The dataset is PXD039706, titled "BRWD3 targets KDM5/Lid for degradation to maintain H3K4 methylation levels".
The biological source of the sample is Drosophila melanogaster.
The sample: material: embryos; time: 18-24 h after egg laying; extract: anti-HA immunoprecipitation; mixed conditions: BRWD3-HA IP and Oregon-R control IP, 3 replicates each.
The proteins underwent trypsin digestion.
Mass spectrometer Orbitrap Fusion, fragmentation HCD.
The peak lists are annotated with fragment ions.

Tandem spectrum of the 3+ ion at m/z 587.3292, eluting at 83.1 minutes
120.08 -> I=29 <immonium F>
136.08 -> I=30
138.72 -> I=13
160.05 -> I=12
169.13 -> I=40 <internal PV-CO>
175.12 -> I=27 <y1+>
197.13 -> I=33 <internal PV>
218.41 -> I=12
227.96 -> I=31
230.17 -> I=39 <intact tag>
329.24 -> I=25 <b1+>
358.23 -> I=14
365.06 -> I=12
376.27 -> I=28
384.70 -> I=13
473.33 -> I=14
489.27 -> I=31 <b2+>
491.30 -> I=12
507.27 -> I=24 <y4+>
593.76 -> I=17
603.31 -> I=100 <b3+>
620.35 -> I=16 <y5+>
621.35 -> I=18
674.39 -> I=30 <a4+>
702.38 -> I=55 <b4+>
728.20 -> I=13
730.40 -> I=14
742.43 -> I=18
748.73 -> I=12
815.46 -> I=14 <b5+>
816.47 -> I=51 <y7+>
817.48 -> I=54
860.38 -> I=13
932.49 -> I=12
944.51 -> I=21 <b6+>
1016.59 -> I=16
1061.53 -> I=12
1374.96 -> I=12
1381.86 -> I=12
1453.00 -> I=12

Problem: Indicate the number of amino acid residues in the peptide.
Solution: 13 residues.

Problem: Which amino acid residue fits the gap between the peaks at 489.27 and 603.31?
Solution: Taking the difference yields 114.04, in agreement with asparagine (N), residue mass 114.04.

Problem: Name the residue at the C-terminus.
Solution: Arginine [R].

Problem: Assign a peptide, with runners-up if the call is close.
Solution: (+229.16)-VC(+57.02)NVLEPVLGFQR
Probability: 0.99
Alternatives: nothing close

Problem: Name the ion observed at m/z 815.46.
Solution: The ion b5+ accounts for m/z 815.46: the first 5 residues (VCNVL), charge 1+.

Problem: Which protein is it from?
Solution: GM23292p (ND-B17, Q9V3W2), residues 77 to 89 (shared; other genes: 1).